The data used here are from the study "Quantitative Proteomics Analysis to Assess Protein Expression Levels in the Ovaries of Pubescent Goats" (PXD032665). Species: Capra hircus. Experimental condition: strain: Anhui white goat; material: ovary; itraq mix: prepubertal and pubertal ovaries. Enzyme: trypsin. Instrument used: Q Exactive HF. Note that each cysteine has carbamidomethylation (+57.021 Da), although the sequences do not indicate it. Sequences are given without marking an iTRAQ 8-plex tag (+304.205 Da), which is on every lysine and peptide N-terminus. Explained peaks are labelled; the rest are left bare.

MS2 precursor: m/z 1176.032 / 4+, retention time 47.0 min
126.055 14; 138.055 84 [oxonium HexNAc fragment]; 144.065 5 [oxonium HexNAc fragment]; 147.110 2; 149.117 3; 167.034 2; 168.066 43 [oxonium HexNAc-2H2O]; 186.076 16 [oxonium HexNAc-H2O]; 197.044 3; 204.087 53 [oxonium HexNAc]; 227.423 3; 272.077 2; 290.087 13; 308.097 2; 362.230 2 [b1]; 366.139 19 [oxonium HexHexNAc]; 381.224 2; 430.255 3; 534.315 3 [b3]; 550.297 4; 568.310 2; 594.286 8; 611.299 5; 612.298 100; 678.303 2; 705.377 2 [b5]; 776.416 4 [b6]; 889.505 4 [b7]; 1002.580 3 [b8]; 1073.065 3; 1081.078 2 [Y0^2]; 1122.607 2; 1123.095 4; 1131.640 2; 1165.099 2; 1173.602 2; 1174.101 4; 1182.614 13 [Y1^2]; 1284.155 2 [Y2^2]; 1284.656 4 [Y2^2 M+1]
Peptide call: GTAGNALIEGASQLVGENR carrying about 2540 Da of N-glycan of unsettled composition - strong, 90%